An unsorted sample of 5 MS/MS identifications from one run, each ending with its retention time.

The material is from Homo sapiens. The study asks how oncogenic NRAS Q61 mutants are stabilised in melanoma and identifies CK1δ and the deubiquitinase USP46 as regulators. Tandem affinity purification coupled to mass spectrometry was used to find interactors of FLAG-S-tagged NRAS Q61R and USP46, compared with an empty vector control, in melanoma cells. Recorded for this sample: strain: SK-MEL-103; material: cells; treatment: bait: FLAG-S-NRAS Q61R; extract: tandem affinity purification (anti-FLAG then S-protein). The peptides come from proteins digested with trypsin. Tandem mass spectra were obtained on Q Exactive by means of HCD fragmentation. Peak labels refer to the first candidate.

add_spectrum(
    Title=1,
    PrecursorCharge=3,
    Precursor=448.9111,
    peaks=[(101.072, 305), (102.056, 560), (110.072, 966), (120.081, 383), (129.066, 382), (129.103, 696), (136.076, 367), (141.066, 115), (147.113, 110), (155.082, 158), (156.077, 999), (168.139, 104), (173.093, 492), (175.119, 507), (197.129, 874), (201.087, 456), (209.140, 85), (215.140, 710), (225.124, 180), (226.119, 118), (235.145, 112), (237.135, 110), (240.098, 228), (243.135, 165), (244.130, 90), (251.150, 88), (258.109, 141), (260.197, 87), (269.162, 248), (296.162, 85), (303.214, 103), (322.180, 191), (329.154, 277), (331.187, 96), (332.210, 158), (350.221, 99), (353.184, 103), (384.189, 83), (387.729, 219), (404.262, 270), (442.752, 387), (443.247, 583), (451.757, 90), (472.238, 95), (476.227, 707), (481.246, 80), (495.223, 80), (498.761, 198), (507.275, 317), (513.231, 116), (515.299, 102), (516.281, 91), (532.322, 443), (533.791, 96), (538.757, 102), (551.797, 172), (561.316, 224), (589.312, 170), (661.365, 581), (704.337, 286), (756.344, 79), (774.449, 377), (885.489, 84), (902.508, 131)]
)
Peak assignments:
immonium Q 101.072
a(1) 102.056
y(1) 175.119
a(2) 215.140
b(2)-H2O 225.124
b(2) 243.135
b(3)-H2O 296.162
y(2) 303.214
y(5)-H2O^2 322.180
y(5)^2 331.187
y(6)^2 387.729
y(3) 404.262
y(7)-H2O^2 442.752
y(7)-NH3^2 443.247
y(7)^2 451.757
int. LEQT 472.238
y(8)-H2O^2 507.275
y(4)-NH3 515.299
y(8)^2 516.281
y(4) 532.322
y(9)^2 551.797
y(5) 661.365
y(6) 774.449
y(7)-NH3 885.489
y(7) 902.508
ID: ELAEQLEQTKR
Confidence in the match: 99%
Alternative assignments: none
RT (min): 33.0

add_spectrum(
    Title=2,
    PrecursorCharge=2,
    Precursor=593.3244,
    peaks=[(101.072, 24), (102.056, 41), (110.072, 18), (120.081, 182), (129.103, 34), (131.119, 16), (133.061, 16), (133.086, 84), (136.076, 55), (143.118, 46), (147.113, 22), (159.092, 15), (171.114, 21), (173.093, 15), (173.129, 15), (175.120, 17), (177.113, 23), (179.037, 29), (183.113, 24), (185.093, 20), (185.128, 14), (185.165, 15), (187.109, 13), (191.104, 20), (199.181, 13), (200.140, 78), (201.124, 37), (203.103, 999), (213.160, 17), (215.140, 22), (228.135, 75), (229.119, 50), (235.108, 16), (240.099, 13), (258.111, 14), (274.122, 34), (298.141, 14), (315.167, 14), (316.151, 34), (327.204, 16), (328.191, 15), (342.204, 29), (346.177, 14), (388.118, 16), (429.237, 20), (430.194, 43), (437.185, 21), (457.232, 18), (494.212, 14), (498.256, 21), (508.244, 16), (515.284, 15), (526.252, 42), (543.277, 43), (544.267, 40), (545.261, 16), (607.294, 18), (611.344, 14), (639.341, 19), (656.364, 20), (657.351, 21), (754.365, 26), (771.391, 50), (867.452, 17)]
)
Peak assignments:
int. LS-CO 173.129
int. LS-H2O 183.113
y(2)-H2O 185.093
int. LV-CO 185.165
a(2) 200.140
int. LS 201.124
y(2) 203.103
int. LV 213.160
b(2) 228.135
int. DL 229.119
b(3)-NH3 298.141
b(3) 315.167
int. LSD 316.151
int. DLI 342.204
int. LSDL 429.237
b(4) 430.194
int. DLID 457.232
a(5) 515.284
b(5)-NH3 526.252
b(5) 543.277
b(6)-NH3 639.341
b(6) 656.364
b(7)-NH3 754.365
b(7) 771.391
b(8)-NH3 867.452
ID: NLSDLIDLVPS
Confidence in the match: 99%
Alternative assignments: none
RT (min): 81.7

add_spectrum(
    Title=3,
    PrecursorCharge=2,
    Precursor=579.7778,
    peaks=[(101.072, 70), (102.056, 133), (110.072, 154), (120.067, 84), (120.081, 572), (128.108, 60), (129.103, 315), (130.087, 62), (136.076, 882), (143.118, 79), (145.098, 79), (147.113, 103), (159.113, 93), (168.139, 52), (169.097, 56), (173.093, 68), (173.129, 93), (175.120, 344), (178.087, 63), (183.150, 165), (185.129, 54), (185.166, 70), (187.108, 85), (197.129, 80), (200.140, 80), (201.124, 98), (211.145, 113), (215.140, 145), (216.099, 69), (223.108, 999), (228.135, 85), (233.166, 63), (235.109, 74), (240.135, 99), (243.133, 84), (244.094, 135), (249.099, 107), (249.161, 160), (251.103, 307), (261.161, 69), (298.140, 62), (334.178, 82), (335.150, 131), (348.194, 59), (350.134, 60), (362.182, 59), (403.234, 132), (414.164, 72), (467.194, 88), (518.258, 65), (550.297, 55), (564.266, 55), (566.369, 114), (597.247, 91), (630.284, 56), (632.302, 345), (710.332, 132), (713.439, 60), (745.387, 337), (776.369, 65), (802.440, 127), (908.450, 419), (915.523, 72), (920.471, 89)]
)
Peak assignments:
immonium Y 136.076
y(1) 175.120
int. LN-CO 200.140
a(2) 223.108
int. LN 228.135
b(2) 251.103
y(3) 403.234
b(3) 414.164
y(4) 518.258
y(5) 632.302
y(6) 745.387
y(7) 908.450
ID: SYYLNDLDR
Confidence in the match: 99%
Alternative assignments: none
RT (min): 48.5

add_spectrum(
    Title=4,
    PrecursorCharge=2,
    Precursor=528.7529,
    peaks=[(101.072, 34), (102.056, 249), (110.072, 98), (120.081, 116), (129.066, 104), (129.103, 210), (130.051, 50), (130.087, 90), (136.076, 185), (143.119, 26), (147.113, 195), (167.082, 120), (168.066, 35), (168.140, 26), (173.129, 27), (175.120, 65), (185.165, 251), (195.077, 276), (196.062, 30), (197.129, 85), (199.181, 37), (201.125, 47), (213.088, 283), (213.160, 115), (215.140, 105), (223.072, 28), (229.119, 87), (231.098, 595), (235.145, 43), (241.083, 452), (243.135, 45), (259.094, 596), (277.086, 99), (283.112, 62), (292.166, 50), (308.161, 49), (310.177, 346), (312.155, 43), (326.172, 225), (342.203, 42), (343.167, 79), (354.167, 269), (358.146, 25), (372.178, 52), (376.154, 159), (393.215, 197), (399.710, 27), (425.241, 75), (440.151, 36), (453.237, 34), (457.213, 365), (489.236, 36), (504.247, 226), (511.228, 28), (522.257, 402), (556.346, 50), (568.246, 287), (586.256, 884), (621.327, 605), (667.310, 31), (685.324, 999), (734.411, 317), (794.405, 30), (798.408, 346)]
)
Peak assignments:
a(1) 102.056
y(1)-H2O 129.103
y(1)-NH3 130.087
immonium Y 136.076
y(1) 147.113
int. IV-CO 185.165
int. VE-CO 201.125
int. IV 213.160
int. EI-CO 215.140
int. VE 229.119
a(2) 231.098
b(2)-H2O 241.083
int. EI 243.135
b(2) 259.094
int. EM[Oxidation] 277.086
y(2)-H2O 292.166
y(2) 310.177
int. EIV 342.203
y(5)^2 343.167
b(3)-H2O 354.167
int. VEM[Oxidation]-H2O 358.146
b(3) 372.178
int. VEM[Oxidation] 376.154
y(3)-CH4SO 393.215
y(6)^2 399.710
int. EM[Oxidation]Y 440.151
b(4)-H2O 453.237
y(3) 457.213
int. IVEM[Oxidation] 489.236
y(4)-CH4SO 522.257
y(4)-H2O 568.246
y(4) 586.256
y(5)-CH4SO 621.327
y(5)-H2O 667.310
y(5) 685.324
y(6)-CH4SO 734.411
y(6) 798.408
ID: EEIVEM[Oxidation]YK
Confidence in the match: 99%
Alternative assignments: none
RT (min): 34.3

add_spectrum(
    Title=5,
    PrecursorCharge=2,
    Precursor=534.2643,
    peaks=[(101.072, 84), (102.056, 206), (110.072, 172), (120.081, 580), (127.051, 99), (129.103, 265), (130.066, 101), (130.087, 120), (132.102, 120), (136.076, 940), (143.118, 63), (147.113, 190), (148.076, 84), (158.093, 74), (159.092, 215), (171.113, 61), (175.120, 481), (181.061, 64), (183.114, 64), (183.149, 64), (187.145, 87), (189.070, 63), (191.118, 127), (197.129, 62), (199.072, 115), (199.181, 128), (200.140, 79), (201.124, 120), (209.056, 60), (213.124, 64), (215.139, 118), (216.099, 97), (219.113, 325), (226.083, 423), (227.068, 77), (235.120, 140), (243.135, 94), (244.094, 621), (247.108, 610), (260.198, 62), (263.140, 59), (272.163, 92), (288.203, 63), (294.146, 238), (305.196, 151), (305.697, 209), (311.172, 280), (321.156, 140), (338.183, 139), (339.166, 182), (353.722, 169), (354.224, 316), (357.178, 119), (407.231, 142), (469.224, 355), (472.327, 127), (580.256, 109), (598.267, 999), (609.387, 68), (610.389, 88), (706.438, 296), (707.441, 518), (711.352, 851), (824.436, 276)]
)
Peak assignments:
a(1) 102.056
immonium Y 136.076
y(1)-NH3 158.093
y(1) 175.120
int. IE-CO 215.139
a(2) 216.099
b(2)-H2O 226.083
b(2)-NH3 227.068
int. IE 243.135
b(2) 244.094
y(2)-NH3 321.156
y(2) 338.183
b(3)-H2O 339.166
b(3) 357.178
y(3) 469.224
y(4)-H2O 580.256
y(4) 598.267
y(5) 711.352
y(6) 824.436
ID: ENIIEMYR
Confidence in the match: 99%
Alternative assignments: none
RT (min): 51.6